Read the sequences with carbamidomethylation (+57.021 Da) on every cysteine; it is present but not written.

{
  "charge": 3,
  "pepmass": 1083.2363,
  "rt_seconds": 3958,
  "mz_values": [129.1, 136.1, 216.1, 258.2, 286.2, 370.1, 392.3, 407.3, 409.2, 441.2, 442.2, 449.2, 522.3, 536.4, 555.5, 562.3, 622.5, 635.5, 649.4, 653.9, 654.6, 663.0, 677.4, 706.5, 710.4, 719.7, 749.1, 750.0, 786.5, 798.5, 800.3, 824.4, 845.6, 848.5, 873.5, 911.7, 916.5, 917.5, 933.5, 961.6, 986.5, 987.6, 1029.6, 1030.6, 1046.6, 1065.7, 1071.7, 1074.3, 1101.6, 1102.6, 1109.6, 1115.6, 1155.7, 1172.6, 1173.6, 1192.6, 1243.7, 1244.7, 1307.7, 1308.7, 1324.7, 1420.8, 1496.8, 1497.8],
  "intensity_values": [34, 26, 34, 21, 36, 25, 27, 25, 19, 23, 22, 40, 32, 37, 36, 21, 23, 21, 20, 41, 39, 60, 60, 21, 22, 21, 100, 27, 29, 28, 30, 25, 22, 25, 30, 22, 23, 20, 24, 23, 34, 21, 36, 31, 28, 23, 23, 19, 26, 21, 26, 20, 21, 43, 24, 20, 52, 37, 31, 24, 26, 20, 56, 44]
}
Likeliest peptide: QSPLVSHLALYDIVNTPGVAADLSHISTNSK, probability 0.99
Modifications: none; Elemental formula: C143H231N39O47; Precursor error: -0.4 ppm; Share of listed intensity explained: 55%; Bond coverage: 15 of 30; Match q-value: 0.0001; Species: Exaiptasia diaphana; Observed mass: 3246.687 Da
Peak identities: y1-H2O 129.1 | imm Y 136.1 | b2 216.1 | b4-NH3 409.2 | y4 449.2 | y5 536.4 | y12++ 622.5 | y6 649.4 | b12++ 663.0 | b13++ 719.7 | y15++ 749.1 | y7 786.5 | y8 873.5 | b9 933.5 | y9 986.5 | y9 iso1 987.6 | b10-NH3 or b20-H2O++ 1029.6 | b10 1046.6 | b21++ 1074.3 | y10 1101.6 | y10 iso1 1102.6 | y11 1172.6 | y11 iso1 1173.6 | b11-NH3 1192.6 | y12 1243.7 | y12 iso1 1244.7 | b12-NH3 1307.7 | b12-NH3 iso1 1308.7 | b12 1324.7 | b13-NH3 1420.8 | y15 1496.8 | y15 iso1 1497.8

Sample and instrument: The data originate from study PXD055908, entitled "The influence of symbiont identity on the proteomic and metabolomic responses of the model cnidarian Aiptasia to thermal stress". Source species: Exaiptasia diaphana. For digestion, trypsin was used. Fragmentation by HCD; spectra measured on Orbitrap Fusion Lumos. Fragment masses are of low resolution, good to about 0.5 m/z.